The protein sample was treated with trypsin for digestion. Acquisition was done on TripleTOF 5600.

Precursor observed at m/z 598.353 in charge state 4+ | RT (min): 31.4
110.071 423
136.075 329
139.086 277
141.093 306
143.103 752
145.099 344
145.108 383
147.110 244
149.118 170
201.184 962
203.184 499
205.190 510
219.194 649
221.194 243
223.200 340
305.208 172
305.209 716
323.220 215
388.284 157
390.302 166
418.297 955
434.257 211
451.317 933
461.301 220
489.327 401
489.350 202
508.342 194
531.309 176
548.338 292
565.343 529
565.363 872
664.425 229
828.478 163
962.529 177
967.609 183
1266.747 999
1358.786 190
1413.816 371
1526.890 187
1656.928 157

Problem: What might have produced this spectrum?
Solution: (itraq8)-IATEK(itraq8)DFLEAVNK(itraq8) (prob. 0.99)

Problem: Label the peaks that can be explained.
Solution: 451.317: y1; 565.363: y2; 664.425: y3; 418.297: b1; 489.327: b2; 1266.747: b6; 1413.816: b7; 1526.890: b8; 828.478: b9++; 548.338: y2-NH3; 390.302: a1; 305.209: cleaved tag